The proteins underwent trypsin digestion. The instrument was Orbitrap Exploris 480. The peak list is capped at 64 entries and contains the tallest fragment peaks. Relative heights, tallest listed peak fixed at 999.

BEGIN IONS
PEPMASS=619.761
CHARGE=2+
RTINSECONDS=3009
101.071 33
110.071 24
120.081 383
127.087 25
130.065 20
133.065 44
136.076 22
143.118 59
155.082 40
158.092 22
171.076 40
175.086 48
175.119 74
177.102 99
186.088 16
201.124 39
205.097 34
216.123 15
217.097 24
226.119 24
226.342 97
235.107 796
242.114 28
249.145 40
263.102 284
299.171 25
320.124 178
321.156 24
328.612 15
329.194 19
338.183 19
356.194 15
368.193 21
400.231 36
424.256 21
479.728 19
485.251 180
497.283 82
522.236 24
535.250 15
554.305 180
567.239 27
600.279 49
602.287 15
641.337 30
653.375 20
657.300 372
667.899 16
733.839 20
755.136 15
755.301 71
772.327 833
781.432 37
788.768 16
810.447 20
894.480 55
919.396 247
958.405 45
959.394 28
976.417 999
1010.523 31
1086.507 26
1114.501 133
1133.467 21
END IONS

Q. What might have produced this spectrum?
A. DFGFDGDFYR (99%)

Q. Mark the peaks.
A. 976.417 is y8 | 772.327 is y6 | 235.107 is a2 | 120.081 is immonium F | 657.300 is y5 | 263.102 is b2 | 919.396 is y7 | 485.251 is y3 | 320.124 is b3 | 177.102 is int(FG-CO) | 175.119 is y1 | 755.301 is y6-NH3 | 600.279 is y4 | 958.405 is y8-H2O | 205.097 is int(FG) | 959.394 is y8-NH3 | 321.156 is y2-NH3 | 136.076 is immonium Y | 158.092 is y1-NH3 | 338.183 is y2

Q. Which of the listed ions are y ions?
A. y1, y2, y3, y4, y5, y6, y7 and y8.